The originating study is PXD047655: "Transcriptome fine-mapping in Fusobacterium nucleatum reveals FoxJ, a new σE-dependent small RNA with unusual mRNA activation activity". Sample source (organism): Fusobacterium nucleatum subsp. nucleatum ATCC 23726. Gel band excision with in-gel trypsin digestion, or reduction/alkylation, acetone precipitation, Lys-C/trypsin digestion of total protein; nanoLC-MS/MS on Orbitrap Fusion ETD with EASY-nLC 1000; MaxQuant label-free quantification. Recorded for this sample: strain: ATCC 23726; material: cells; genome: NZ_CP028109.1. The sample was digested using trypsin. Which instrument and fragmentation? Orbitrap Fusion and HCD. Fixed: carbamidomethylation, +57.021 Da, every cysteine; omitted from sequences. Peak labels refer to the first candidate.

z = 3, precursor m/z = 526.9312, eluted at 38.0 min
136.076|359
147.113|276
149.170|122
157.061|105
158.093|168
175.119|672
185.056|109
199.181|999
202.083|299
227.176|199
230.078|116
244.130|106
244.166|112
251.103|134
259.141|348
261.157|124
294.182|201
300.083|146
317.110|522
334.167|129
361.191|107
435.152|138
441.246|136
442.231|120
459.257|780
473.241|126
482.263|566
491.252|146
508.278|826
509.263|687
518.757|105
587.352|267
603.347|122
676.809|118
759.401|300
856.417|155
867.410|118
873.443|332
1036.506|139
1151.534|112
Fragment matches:
147.113 y1
261.157 y2
459.257 y4
587.352 y5
294.182 y5++
759.401 y7
873.443 y8
1036.506 y9
518.757 y9++
1151.534 y10
676.809 y12++
227.176 b2
244.130 y2-NH3
441.246 y4-H2O
442.231 y4-NH3
856.417 y8-NH3
199.181 a2
202.083 int SN
230.078 int ND
317.110 int SND
136.076 immonium Y
Possible sequences: {"LLSNDYNGDKPTNK": 0.99}
Modified residues: none; Chemical formula: C67H107N19O25; Matched intensity: 54%; Bonds covered: 9 of 13; Protein: Rhodanese-like protein (HMPREF0397_1546, D5REB1); Residues: 82-95; Organism: Fusobacterium nucleatum; Observed mass: 1577.772 Da